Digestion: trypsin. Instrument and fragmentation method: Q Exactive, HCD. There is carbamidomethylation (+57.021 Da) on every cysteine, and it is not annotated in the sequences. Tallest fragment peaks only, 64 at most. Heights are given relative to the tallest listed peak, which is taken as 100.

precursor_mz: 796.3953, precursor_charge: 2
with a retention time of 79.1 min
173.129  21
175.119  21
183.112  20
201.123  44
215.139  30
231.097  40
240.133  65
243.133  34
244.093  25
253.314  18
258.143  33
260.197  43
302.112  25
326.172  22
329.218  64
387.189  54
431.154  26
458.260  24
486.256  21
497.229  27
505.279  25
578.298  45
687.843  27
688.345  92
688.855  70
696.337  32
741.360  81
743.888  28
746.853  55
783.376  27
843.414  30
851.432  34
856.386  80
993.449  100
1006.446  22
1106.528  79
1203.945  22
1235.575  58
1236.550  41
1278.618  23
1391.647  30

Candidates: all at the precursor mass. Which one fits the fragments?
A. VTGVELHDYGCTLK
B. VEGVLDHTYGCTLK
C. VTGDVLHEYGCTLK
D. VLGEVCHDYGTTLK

VTGVELHDYGCTLK, labeled A. The number of matched b and y ions is 15 for A, 5 for B, 9 for C and 2 for D.

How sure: confident, 99%
Peak labels:
y8	993.449
y6	741.360
y7	856.386
y9	1106.528
b3-H2O	240.133
y10	1235.575
y13++	746.853
TGVE internal	387.189
y5	578.298
b2	201.123
y2	260.197
EL internal	243.133
b8	851.432
b3	258.143
y12++	696.337
TL internal	215.139
y12	1391.647
y8++	497.229
a5	458.260
b5	486.256
a2	173.129
b2-H2O	183.112